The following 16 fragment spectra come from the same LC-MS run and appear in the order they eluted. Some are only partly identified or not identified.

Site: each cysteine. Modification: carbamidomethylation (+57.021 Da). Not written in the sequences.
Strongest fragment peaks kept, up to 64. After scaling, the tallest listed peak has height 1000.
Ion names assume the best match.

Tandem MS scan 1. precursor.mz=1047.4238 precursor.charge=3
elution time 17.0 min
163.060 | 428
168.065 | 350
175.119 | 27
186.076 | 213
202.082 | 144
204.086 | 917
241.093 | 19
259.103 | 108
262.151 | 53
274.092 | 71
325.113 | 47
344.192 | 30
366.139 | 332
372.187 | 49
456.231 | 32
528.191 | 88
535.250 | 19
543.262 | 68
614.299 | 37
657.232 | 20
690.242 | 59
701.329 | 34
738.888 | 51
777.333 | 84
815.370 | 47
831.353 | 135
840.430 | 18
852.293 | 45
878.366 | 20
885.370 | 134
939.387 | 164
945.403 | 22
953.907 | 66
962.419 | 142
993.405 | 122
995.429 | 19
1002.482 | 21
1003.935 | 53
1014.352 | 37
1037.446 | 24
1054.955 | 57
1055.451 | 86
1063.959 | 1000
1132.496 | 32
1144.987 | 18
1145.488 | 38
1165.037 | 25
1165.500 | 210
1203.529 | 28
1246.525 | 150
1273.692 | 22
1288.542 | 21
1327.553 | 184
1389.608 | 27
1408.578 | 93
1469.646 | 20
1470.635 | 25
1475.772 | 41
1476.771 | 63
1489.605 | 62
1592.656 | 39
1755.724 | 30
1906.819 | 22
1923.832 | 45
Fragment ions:
| m/z | ion |
|---|---|
| 175.119 | y1 +R |
| 262.151 | y2 +S |
| 456.231 | y4 +GH |
| 543.262 | y5 +S |
| 614.299 | y6 +A |
| 701.329 | y7 +S |
| 815.370 | y8 +N |
| 1288.542 | y12 |
| 202.082 | b2 +NS |
| 259.103 | b3 +G |
| 372.187 | b4 +L |
| 535.250 | b5 +Y |
| 995.429 | b9 |
| 241.093 | b3-H2O |
| 344.192 | a4 |
| 168.065 | ox HexNAc-2H2O |
| 186.076 | ox HexNAc-H2O |
| 204.086 | ox HexNAc |
| 366.139 | ox HexHexNAc |
| 528.191 | ox Hex2HexNAc |
| 777.333 | Y2^3 |
| 831.353 | Y3^3 |
| 885.370 | Y4^3 |
| 939.387 | Y5^3 |
| 962.419 | Y0^2 |
| 1063.959 | Y1^2 |
| 1165.500 | Y2^2 |
| 1246.525 | Y3^2 |
| 1327.553 | Y4^2 |
| 1408.578 | Y5^2 |
| 1923.832 | Y0 |
Candidate: NSGLYTCQANNSASGHSR, glycosylated (about 1216 Da of glycan, composition uncertain)
Match confidence: probable, 90%
Other contenders: none

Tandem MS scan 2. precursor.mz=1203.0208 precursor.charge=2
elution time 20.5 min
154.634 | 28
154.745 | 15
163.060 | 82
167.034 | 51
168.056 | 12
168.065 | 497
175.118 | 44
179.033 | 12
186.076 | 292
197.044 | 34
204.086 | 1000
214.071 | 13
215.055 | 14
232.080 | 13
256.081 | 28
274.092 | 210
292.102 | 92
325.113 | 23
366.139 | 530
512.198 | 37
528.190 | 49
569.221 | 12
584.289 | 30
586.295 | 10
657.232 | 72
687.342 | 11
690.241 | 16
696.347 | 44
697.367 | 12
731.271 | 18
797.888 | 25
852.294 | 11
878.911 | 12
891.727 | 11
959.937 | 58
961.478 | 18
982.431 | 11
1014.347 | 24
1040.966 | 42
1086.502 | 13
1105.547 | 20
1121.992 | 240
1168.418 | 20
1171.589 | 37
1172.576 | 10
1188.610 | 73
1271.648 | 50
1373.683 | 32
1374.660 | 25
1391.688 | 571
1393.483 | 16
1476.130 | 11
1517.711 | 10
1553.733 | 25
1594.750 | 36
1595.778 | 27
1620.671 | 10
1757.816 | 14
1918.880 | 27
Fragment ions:
| m/z | ion |
|---|---|
| 175.118 | y1 +R |
| 584.289 | y5 |
| 697.367 | y6 +L |
| 961.478 | y8 +YT |
| 168.065 | ox HexNAc-2H2O |
| 186.076 | ox HexNAc-H2O |
| 204.086 | ox HexNAc |
| 366.139 | ox HexHexNAc |
| 528.190 | ox Hex2HexNAc |
| 696.347 | Y1^2 |
| 797.888 | Y2^2 |
| 878.911 | Y3^2 |
| 959.937 | Y4^2 |
| 1040.966 | Y5^2 |
| 1188.610 | Y0 |
| 1391.688 | Y1 |
| 1594.750 | Y2 |
| 1918.880 | Y4 |
Candidate: LNYTLSQGHR, glycosylated (about 1216 Da of glycan, composition uncertain)
Match confidence: probable, 90%
Other contenders: none

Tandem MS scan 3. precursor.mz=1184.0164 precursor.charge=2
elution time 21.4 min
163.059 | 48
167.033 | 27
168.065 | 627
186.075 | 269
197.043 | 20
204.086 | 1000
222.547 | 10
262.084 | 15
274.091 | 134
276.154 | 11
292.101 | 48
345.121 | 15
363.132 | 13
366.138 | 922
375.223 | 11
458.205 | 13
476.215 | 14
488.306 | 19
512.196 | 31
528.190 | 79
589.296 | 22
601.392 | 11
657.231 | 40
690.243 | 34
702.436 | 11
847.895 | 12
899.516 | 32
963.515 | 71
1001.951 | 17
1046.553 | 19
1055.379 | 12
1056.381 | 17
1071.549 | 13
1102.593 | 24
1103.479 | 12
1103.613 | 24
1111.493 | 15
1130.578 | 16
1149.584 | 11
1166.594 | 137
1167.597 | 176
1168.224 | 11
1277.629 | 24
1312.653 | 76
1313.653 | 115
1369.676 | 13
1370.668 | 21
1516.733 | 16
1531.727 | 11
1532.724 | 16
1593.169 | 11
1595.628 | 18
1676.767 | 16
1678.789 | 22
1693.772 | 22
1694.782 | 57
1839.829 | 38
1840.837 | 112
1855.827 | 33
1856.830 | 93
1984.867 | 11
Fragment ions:
| m/z | ion |
|---|---|
| 276.154 | y2 +EK |
| 375.223 | y3 +V |
| 488.306 | y4 +L |
| 601.392 | y5 +L |
| 702.436 | y6 +T |
| 262.084 | b2 +NM(ox) |
| 363.132 | b3 +T |
| 476.215 | b4 +L |
| 589.296 | b5 +L |
| 345.121 | b3-H2O |
| 458.205 | b4-H2O |
| 168.065 | ox HexNAc-2H2O |
| 186.075 | ox HexNAc-H2O |
| 204.086 | ox HexNAc |
| 366.138 | ox HexHexNAc |
| 512.196 | ox HexHexNAcFuc |
| 528.190 | ox Hex2HexNAc |
| 963.515 | Y0 |
| 1166.594 | Y1 |
| 1312.653 | Y1+Fuc |
| 1369.676 | Y2 |
| 1531.727 | Y3 |
| 1693.772 | Y4 |
| 1855.827 | Y5 |
| 1167.597 | Y1 isotope |
| 1313.653 | Y1+Fuc isotope |
| 1370.668 | Y2 isotope |
| 1532.724 | Y3 isotope |
Candidate: NM(ox)TLLVEK carrying about 1404 Da of N-glycan of unsettled composition
Match confidence: probable, 90%
Other contenders: none

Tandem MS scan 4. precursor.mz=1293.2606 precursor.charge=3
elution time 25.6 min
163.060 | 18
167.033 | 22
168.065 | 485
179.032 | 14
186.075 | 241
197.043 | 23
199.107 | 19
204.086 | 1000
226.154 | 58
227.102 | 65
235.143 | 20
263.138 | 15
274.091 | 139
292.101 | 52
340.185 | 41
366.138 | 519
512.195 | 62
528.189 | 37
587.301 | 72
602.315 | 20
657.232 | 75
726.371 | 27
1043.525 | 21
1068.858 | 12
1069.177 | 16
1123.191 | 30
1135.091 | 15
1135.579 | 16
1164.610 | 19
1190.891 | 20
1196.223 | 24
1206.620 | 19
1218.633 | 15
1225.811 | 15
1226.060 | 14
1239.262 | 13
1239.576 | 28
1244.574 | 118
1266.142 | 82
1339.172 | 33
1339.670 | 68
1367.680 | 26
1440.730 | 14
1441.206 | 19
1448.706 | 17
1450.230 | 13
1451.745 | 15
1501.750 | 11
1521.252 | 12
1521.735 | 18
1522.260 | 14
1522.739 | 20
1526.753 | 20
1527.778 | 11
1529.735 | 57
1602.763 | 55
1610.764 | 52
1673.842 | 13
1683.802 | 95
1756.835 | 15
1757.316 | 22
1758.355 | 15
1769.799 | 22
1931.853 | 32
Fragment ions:
| m/z | ion |
|---|---|
| 587.301 | y5 |
| 1501.750 | y14 |
| 263.138 | b2 +VY |
| 602.315 | b5 +PEL |
| 235.143 | a2 |
| 168.065 | ox HexNAc-2H2O |
| 186.075 | ox HexNAc-H2O |
| 204.086 | ox HexNAc |
| 366.138 | ox HexHexNAc |
| 512.195 | ox HexHexNAcFuc |
| 528.189 | ox Hex2HexNAc |
| 1164.610 | Y0^2 |
| 1266.142 | Y1^2 |
| 1339.172 | Y1+Fuc^2 |
| 1367.680 | Y2^2 |
| 1440.730 | Y2+Fuc^2 |
| 1448.706 | Y3^2 |
| 1529.735 | Y4^2 |
| 1610.764 | Y5^2 |
| 199.107 | internal PE-CO |
| 226.154 | internal PK |
| 227.102 | internal PE |
| 340.185 | internal PEL |
| 1339.670 | Y1+Fuc^2 isotope |
Candidate: VYPELPKPSISSNNSKPVEDK carrying about 1550 Da of N-glycan of unsettled composition
Match confidence: probable, 90%
Other contenders: none

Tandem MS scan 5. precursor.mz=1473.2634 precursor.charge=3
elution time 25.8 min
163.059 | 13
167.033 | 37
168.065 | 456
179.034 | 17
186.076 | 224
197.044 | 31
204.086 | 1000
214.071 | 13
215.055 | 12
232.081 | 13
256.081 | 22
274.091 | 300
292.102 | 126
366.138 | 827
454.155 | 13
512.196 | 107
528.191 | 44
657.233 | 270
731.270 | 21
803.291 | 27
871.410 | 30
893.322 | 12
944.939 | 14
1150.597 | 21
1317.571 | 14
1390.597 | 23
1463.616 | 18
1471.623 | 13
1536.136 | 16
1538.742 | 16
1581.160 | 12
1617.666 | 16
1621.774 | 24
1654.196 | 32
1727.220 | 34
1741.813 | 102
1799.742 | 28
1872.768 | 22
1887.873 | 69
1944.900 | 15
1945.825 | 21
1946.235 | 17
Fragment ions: -
Candidate: unidentified

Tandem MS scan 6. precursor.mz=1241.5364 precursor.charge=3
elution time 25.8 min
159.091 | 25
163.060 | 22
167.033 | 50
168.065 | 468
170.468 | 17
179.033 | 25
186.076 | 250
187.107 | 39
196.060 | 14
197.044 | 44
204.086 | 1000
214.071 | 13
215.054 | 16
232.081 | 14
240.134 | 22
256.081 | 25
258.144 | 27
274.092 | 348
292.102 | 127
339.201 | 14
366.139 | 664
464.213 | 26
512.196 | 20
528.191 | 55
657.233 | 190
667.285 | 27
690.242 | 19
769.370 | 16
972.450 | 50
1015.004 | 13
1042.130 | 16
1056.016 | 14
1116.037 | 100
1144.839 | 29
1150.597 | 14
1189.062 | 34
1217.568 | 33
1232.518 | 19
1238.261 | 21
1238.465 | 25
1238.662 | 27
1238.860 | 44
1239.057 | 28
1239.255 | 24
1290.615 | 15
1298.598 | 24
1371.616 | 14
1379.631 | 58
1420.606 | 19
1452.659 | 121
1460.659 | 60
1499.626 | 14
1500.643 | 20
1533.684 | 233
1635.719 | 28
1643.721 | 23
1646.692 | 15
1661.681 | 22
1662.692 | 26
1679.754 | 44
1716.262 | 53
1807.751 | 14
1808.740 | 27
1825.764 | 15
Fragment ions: -
Candidate: none found

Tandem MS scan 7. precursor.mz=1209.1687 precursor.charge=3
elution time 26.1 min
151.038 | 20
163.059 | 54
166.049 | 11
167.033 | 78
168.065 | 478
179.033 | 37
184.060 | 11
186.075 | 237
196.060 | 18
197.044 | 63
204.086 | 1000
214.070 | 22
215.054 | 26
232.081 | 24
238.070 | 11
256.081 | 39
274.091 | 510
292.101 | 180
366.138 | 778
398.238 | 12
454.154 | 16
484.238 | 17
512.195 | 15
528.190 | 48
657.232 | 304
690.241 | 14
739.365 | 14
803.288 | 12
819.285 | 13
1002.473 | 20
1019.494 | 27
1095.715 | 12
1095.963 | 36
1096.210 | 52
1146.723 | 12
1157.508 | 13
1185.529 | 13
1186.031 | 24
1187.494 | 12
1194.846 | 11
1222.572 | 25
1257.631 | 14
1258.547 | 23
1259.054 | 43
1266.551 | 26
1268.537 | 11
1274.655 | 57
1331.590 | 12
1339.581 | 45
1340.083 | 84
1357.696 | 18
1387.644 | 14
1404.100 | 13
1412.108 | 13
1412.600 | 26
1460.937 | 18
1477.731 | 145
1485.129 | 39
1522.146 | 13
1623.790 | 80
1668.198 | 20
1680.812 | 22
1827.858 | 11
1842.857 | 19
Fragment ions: -
Candidate: unknown

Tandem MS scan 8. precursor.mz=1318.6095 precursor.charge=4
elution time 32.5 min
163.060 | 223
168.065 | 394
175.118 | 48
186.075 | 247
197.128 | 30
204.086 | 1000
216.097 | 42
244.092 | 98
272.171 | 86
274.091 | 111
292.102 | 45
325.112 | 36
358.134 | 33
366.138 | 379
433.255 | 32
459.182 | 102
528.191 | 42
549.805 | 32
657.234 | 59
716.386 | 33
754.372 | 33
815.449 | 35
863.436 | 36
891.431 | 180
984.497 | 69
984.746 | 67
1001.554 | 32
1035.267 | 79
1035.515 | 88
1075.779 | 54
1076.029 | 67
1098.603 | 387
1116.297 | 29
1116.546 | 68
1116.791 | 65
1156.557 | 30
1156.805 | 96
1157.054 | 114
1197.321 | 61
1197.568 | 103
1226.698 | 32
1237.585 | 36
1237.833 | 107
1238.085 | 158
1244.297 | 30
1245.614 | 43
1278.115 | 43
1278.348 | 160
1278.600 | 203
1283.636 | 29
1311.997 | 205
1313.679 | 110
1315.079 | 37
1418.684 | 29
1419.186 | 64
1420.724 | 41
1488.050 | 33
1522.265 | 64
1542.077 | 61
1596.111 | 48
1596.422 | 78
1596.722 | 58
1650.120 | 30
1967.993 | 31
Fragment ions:
| m/z | ion |
|---|---|
| 175.118 | y1 +R |
| 716.386 | y5 |
| 815.449 | y6 +V |
| 1001.554 | y8 +SV |
| 1098.603 | y9 +P |
| 549.805 | y9^2 |
| 1226.698 | y10 +K |
| 1420.724 | y27^2 |
| 244.092 | b2 +DQ |
| 358.134 | b3 +N |
| 459.182 | b4 +T |
| 754.372 | b7 +PVV |
| 891.431 | b8 +H |
| 1283.636 | b12 |
| 216.097 | a2 |
| 863.436 | a8 |
| 168.065 | ox HexNAc-2H2O |
| 186.075 | ox HexNAc-H2O |
| 204.086 | ox HexNAc |
| 366.138 | ox HexHexNAc |
| 528.191 | ox Hex2HexNAc |
| 1156.557 | Y5^4 |
| 1244.297 | Y0^3 |
| 1311.997 | Y1^3 |
| 197.128 | internal PV |
| 433.255 | internal PVVH |
| 1156.805 | Y5^4 isotope |
| 1157.054 | Y5^4 2nd isotope |
Candidate: DQNTPVVHPPPTPGSCGHGGVVNISKPSVVQLNWR carrying about 1541 Da of N-glycan of unsettled composition
Match confidence: probable, 90%
Other contenders: none

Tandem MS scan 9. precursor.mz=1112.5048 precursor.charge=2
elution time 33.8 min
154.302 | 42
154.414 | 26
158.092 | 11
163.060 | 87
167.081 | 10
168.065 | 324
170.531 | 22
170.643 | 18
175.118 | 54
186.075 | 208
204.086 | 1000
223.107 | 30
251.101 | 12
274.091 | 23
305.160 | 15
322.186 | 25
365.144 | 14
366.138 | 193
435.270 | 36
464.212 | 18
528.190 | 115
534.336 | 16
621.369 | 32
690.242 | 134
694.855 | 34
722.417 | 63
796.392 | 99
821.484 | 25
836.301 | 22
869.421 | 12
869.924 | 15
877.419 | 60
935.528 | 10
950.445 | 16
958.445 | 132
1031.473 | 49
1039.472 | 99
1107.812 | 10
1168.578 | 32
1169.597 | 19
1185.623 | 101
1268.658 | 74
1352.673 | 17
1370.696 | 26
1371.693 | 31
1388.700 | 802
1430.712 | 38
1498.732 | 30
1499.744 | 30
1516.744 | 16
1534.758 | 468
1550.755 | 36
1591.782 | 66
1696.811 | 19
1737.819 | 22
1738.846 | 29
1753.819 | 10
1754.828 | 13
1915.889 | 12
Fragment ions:
| m/z | ion |
|---|---|
| 175.118 | y1 +R |
| 322.186 | y2 +F |
| 435.270 | y3 +L |
| 534.336 | y4 +V |
| 621.369 | y5 +S |
| 722.417 | y6 +T |
| 821.484 | y7 +V |
| 935.528 | y8 +N |
| 251.101 | b2 +SY |
| 365.144 | b3 +N |
| 464.212 | b4 +V |
| 158.092 | y1-NH3 |
| 305.160 | y2-NH3 |
| 223.107 | a2 |
| 168.065 | ox HexNAc-2H2O |
| 186.075 | ox HexNAc-H2O |
| 204.086 | ox HexNAc |
| 366.138 | ox HexHexNAc |
| 528.190 | ox Hex2HexNAc |
| 694.855 | Y1^2 |
| 796.392 | Y2^2 |
| 869.421 | Y2+Fuc^2 |
| 877.419 | Y3^2 |
| 958.445 | Y4^2 |
| 1039.472 | Y5^2 |
| 1185.623 | Y0 |
| 1388.700 | Y1 |
| 1534.758 | Y1+Fuc |
| 1591.782 | Y2 |
| 1753.819 | Y3 |
| 1915.889 | Y4 |
| 869.924 | Y2+Fuc^2 isotope |
| 1754.828 | Y3 isotope |
Candidate: SYN(HexNAc2Hex3Fuc1)VTSVLFR
Match confidence: probable, 90%
Other contenders: none
Chemical formula: C94H150N16O45

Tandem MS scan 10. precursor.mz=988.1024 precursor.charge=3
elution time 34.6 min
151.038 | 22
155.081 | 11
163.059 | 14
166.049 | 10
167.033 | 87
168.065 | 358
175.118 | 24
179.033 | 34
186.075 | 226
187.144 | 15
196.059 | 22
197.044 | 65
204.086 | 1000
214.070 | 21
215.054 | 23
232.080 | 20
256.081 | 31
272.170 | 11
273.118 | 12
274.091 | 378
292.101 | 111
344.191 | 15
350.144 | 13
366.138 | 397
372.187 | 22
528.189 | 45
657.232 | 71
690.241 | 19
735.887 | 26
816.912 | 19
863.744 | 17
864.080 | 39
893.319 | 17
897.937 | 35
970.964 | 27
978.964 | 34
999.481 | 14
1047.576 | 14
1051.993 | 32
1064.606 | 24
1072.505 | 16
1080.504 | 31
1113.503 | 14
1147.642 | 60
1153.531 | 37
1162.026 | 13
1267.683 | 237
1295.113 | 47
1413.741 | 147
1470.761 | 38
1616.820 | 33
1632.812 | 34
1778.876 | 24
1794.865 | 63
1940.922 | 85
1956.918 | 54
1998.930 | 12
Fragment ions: -
Candidate: no confident match

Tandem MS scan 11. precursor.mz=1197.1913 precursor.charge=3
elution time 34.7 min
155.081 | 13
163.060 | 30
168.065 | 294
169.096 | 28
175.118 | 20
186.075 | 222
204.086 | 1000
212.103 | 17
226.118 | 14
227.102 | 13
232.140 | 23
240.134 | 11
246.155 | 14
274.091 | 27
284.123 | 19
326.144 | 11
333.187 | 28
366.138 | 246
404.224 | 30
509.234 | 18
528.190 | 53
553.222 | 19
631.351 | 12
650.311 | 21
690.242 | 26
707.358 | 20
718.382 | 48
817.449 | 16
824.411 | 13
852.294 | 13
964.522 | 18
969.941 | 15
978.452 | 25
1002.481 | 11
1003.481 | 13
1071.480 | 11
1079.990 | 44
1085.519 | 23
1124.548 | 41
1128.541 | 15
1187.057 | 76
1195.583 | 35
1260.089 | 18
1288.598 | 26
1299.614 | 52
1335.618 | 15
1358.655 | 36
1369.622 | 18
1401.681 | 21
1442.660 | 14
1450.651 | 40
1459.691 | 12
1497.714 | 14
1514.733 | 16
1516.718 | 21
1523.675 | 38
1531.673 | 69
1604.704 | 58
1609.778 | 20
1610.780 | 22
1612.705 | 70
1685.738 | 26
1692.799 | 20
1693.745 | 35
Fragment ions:
| m/z | ion |
|---|---|
| 175.118 | y1 +R |
| 232.140 | y2 +G |
| 333.187 | y3 +T |
| 404.224 | y4 +A |
| 631.351 | y6 +NL |
| 718.382 | y7 +S |
| 817.449 | y8 +V |
| 964.522 | y9 +F |
| 1124.548 | y10 +C |
| 1195.583 | y11 +A |
| 1358.655 | y12 +Y |
| 1459.691 | y13 +T |
| 1516.718 | y14 +G |
| 978.452 | y18^2 |
| 1442.660 | y13-NH3 |
| 969.941 | y18-NH3^2 |
| 168.065 | ox HexNAc-2H2O |
| 186.075 | ox HexNAc-H2O |
| 204.086 | ox HexNAc |
| 366.138 | ox HexHexNAc |
| 528.190 | ox Hex2HexNAc |
| 1085.519 | Y0^2 |
| 1187.057 | Y1^2 |
| 1288.598 | Y2^2 |
| 1369.622 | Y3^2 |
| 1450.651 | Y4^2 |
| 1531.673 | Y5^2 |
| 212.103 | internal PN |
| 326.144 | internal PNN |
Candidate: ITPNNNGTYACFVSNLATGR with an N-glycan of about 1420 Da, composition not settled
Match confidence: probable, 90%
Other contenders: none

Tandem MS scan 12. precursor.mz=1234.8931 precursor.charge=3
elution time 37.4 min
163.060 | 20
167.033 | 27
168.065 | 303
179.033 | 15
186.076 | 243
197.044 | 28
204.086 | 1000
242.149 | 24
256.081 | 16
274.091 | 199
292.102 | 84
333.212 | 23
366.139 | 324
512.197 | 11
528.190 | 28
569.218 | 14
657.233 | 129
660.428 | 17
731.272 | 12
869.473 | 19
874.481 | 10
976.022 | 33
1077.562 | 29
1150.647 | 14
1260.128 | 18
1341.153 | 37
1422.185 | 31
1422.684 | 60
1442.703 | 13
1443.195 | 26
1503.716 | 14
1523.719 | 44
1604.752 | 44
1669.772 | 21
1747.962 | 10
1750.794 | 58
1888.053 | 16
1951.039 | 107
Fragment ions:
| m/z | ion |
|---|---|
| 333.212 | y3 +SVK |
| 660.428 | y6 +TLL |
| 242.149 | b2 +LQ |
| 168.065 | ox HexNAc-2H2O |
| 186.076 | ox HexNAc-H2O |
| 204.086 | ox HexNAc |
| 274.091 | ox NeuAc-H2O |
| 292.102 | ox NeuAc |
| 366.139 | ox HexHexNAc |
| 528.190 | ox Hex2HexNAc |
| 657.233 | ox HexHexNAcNeuAc |
| 874.481 | Y0^2 |
| 976.022 | Y1^2 |
| 1077.562 | Y2^2 |
| 1747.962 | Y0 |
| 1951.039 | Y1 |
Candidate: LQLSNGNM(ox)TLTLLSVK, glycosylated (about 1955 Da of glycan, composition uncertain)
Match confidence: probable, 90%
Other contenders: none

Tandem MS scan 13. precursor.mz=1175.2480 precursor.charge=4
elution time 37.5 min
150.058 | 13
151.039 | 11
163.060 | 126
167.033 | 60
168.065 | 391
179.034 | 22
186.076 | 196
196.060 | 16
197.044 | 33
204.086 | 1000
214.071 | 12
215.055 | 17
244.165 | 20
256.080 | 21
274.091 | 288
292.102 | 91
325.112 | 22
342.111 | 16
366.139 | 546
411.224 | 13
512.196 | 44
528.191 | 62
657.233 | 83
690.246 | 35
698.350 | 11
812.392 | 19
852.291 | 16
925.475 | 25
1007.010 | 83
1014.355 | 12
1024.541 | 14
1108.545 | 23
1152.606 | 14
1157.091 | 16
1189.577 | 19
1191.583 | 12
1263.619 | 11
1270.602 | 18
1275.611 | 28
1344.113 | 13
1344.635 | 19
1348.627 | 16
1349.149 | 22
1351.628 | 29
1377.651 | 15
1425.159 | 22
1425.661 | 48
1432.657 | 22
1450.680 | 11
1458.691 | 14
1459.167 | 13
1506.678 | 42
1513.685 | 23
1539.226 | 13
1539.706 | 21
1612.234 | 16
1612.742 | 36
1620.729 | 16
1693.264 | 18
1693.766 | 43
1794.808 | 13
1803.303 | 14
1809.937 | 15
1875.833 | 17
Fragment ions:
| m/z | ion |
|---|---|
| 411.224 | y3 +YTK |
| 698.350 | y5 +TW |
| 812.392 | y6 +N |
| 925.475 | y7 +L |
| 1024.541 | y8 +V |
| 1152.606 | y9 +Q |
| 168.065 | ox HexNAc-2H2O |
| 186.076 | ox HexNAc-H2O |
| 204.086 | ox HexNAc |
| 274.091 | ox NeuAc-H2O |
| 292.102 | ox NeuAc |
| 366.139 | ox HexHexNAc |
| 512.196 | ox HexHexNAcFuc |
| 528.191 | ox Hex2HexNAc |
| 657.233 | ox HexHexNAcNeuAc |
| 1007.010 | Y1^2 |
| 1108.545 | Y2^2 |
| 1189.577 | Y3^2 |
| 1270.602 | Y4^2 |
| 1351.628 | Y5^2 |
| 1809.937 | Y0 |
Candidate: LNDTTLQVLNTWYTK plus an N-glycan near 2887 Da; its composition is open, taking the precursor as the M+1 isotope peak
Match confidence: probable, 90%
Other contenders: none

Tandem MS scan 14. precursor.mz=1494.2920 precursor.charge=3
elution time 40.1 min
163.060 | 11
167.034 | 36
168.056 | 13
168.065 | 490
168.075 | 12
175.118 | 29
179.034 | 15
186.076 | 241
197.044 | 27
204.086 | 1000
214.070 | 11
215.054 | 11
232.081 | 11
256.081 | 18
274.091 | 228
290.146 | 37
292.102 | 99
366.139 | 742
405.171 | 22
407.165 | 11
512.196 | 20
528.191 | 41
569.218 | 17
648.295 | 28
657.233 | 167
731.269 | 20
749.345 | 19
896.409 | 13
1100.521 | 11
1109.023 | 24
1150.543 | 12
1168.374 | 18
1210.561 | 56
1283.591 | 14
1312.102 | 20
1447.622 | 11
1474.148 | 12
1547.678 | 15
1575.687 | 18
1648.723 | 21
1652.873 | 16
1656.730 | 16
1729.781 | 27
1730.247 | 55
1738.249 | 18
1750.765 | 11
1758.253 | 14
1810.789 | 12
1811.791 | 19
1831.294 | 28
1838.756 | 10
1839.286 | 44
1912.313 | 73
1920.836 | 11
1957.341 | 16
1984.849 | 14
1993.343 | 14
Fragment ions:
| m/z | ion |
|---|---|
| 175.118 | y1 +R |
| 290.146 | y2 +D |
| 405.171 | y3 +D |
| 648.295 | y6 +GSV |
| 749.345 | y7 +T |
| 896.409 | y8 +F |
| 168.065 | ox HexNAc-2H2O |
| 186.076 | ox HexNAc-H2O |
| 204.086 | ox HexNAc |
| 274.091 | ox NeuAc-H2O |
| 292.102 | ox NeuAc |
| 366.139 | ox HexHexNAc |
| 512.196 | ox HexHexNAcFuc |
| 528.191 | ox Hex2HexNAc |
| 657.233 | ox HexHexNAcNeuAc |
| 1109.023 | Y0^2 |
| 1210.561 | Y1^2 |
| 1283.591 | Y1+Fuc^2 |
| 1312.102 | Y2^2 |
| 1474.148 | Y4^2 |
Candidate: SLGSGGSVSQLFSN(HexNAc5Hex5Fuc1NeuAc1)FTGSVDDR at M+1
Match confidence: probable, 90%
Other contenders: none
Chemical formula: C180H287N33O98

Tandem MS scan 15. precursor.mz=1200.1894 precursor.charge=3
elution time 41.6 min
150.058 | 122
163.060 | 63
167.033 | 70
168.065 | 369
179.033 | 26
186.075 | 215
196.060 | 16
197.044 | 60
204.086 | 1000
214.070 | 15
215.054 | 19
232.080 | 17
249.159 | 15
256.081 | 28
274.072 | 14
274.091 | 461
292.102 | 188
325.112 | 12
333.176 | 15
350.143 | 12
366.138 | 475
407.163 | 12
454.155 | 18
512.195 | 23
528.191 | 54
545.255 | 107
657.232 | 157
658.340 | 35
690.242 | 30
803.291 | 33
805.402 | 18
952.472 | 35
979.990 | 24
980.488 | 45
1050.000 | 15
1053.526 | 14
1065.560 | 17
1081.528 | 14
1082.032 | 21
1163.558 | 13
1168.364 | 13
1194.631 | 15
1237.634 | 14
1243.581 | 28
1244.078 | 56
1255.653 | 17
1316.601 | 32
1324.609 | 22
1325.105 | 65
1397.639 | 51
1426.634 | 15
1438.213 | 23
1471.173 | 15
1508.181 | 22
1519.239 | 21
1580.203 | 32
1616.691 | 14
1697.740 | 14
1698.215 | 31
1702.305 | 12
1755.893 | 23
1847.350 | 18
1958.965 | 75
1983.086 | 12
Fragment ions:
| m/z | ion |
|---|---|
| 333.176 | y3 +EGK |
| 545.255 | y5 +PD |
| 658.340 | y6 +L |
| 805.402 | y7 +F |
| 952.472 | y8 +F |
| 1065.560 | y9 +I |
| 1237.634 | y11 +TA |
| 1081.528 | b10-NH3 |
| 1194.631 | b11-NH3 |
| 249.159 | a2 |
| 168.065 | ox HexNAc-2H2O |
| 186.075 | ox HexNAc-H2O |
| 204.086 | ox HexNAc |
| 274.091 | ox NeuAc-H2O |
| 292.102 | ox NeuAc |
| 366.138 | ox HexHexNAc |
| 512.195 | ox HexHexNAcFuc |
| 528.191 | ox Hex2HexNAc |
| 657.232 | ox HexHexNAcNeuAc |
| 979.990 | Y1^2 |
| 1243.581 | Y4^2 |
| 1324.609 | Y5^2 |
| 1755.893 | Y0 |
| 1958.965 | Y1 |
| 980.488 | Y1^2 isotope |
| 1244.078 | Y4^2 isotope |
| 1325.105 | Y5^2 isotope |
Candidate: YLGNATAIFFLPDEGK, glycosylated (about 1841 Da of glycan, composition uncertain), taking the precursor as the M+2 isotope peak
Match confidence: probable, 90%
Other contenders: none

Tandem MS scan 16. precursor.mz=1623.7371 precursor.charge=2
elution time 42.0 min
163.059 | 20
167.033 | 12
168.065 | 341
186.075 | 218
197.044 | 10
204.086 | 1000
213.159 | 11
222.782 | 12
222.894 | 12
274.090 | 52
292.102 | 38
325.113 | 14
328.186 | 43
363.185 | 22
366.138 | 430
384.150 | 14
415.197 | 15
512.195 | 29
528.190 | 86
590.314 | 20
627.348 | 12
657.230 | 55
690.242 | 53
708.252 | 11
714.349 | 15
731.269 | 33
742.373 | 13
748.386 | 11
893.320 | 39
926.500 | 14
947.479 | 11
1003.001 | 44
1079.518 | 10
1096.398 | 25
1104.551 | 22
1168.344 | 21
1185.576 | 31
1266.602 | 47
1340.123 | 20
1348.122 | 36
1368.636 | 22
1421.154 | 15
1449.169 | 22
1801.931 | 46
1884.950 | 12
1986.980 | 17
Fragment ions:
| m/z | ion |
|---|---|
| 363.185 | y3 +TDK |
| 590.314 | y5 +NL |
| 748.386 | y7 +SA |
| 947.479 | y9 +AQ |
| 213.159 | b2 +VI |
| 328.186 | b3 +D |
| 627.348 | b5 +LW |
| 742.373 | b6 +D |
| 926.500 | b8 +LA |
| 168.065 | ox HexNAc-2H2O |
| 186.075 | ox HexNAc-H2O |
| 204.086 | ox HexNAc |
| 366.138 | ox HexHexNAc |
| 512.195 | ox HexHexNAcFuc |
| 528.190 | ox Hex2HexNAc |
| 1003.001 | Y1^2 |
| 1104.551 | Y2^2 |
| 1185.576 | Y3^2 |
| 1266.602 | Y4^2 |
| 1801.931 | Y0 |
| 415.197 | internal DLW |
Candidate: VIDLWDLAQSANLTDK, glycosylated (about 1445 Da of glycan, composition uncertain)
Match confidence: probable, 90%
Other contenders: none

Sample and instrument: enzyme=trypsin. MS/MS fragmentation: HCD.